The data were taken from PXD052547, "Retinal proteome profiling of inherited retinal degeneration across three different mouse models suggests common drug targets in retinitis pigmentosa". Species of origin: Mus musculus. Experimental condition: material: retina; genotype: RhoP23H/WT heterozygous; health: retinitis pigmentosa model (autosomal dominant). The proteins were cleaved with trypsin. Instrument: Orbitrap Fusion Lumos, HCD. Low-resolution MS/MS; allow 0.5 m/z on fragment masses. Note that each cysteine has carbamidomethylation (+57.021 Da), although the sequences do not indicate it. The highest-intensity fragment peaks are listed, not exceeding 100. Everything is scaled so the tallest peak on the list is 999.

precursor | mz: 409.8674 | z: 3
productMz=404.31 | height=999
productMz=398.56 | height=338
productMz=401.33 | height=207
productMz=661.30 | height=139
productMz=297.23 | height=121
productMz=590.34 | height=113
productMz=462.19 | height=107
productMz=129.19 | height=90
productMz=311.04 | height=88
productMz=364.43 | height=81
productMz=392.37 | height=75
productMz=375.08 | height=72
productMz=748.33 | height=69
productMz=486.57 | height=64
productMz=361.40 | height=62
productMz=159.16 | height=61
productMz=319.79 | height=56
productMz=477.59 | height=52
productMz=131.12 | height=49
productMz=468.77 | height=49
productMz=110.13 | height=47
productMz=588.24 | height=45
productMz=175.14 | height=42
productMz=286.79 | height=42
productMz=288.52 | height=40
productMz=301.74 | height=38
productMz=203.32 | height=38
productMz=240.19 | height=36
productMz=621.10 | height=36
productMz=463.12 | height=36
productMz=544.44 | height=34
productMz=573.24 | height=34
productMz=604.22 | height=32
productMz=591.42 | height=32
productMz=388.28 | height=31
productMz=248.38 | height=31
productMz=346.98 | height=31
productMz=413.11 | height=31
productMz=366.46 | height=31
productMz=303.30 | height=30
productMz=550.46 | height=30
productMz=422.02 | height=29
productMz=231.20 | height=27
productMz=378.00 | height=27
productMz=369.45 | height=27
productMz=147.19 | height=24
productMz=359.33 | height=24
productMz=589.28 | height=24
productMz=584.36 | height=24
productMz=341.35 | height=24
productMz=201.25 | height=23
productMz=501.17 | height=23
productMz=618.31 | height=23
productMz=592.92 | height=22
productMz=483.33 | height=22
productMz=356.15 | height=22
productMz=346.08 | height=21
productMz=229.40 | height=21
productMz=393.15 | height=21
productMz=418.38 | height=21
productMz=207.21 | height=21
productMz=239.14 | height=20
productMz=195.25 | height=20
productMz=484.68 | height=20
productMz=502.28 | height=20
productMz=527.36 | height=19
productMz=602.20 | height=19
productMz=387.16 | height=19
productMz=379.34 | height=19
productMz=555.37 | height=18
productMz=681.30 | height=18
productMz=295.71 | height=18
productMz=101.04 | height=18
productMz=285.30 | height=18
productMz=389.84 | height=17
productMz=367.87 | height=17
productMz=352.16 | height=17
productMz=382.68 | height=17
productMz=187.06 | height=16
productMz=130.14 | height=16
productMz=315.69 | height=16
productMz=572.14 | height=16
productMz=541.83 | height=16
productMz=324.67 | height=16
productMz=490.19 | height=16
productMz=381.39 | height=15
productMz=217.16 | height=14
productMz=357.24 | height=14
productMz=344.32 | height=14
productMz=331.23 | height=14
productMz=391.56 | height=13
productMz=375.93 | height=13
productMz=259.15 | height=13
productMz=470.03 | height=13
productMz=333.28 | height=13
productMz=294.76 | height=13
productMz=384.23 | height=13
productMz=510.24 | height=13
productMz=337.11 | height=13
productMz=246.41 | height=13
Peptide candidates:
#1 QKEDHQTWR, very high, 99%
PTMs: none
Formula: C52H78N18O17
Theoretical neutral mass: 1226.5792 Da
Mass error: +0.9 ppm
Explained intensity: 36%
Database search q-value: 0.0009
Protein match: Solute carrier family 12 member 5 (Slc12a5, Q91V14)
Measured neutral mass: 1226.580 Da
Order not fixed by the main ion series: Q1-K2, E3-D4, T7-W8
Fragment ions: 110.13: immonium H, 129.19: b2++, 159.16: immonium W, 175.14: y1+, 311.04: b5-H2O++ or b5-NH3++, 364.43: y5++, 404.31: precursor-H2O+++, 462.19: y3+, 463.12: y3+ isotope, 501.17: b4+, 590.34: y4+, 591.42: y4+ isotope